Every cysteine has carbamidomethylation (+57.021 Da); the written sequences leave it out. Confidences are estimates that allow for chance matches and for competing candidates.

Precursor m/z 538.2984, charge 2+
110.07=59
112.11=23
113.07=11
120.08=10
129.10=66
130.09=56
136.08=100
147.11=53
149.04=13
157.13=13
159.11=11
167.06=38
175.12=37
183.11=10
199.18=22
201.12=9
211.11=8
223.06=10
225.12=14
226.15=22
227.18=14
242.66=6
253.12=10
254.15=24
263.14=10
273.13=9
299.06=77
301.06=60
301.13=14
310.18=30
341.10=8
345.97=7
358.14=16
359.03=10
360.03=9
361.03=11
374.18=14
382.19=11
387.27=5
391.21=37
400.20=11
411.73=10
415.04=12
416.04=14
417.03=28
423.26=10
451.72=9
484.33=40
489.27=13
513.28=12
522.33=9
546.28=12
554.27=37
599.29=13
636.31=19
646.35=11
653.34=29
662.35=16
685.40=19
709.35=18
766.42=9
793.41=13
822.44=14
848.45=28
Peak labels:
| m/z | ion |
|---|---|
| 110.07 | immonium H |
| 112.11 | a1 |
| 129.10 | y1-H2O |
| 130.09 | y1-NH3 |
| 136.08 | immonium Y |
| 147.11 | y1 |
| 226.15 | a2 |
| 254.15 | b2 |
| 263.14 | internal-YV |
| 273.13 | internal-HY-CO |
| 301.13 | internal-HY |
| 310.18 | y2 |
| 374.18 | b3-NH3 |
| 391.21 | b3 |
| 400.20 | internal-HYV |
| 411.73 | y6++ |
| 423.26 | y3 |
| 513.28 | internal-HYVL |
| 522.33 | y4 |
| 554.27 | b4 |
| 636.31 | b5-NH3 |
| 653.34 | b5 |
| 685.40 | y5 |
| 766.42 | b6 |
| 822.44 | y6 |
Ranked matches:
* [Delta:H(2)C(2)]-LNHYVLYK: probable
PTMs: an acetaldehyde adduct on the N-terminus
Calculated monoisotopic mass: 1074.5862 Da
Share of listed intensity explained: 51%
Stretches of unproven order: L1-N2

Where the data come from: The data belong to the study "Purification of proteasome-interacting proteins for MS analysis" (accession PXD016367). The biological source of the sample is Homo sapiens. Experimental condition: strain: HCT116; material: cells; genotype: PSMD6-EGFP-3xFLAG knock-in (homozygous); treatment: formaldehyde cross-linking 0.2%; extract: anti-FLAG pull-down, FLAG peptide elution. Cleavage enzyme: trypsin. How were the spectra acquired? On Q Exactive, using HCD.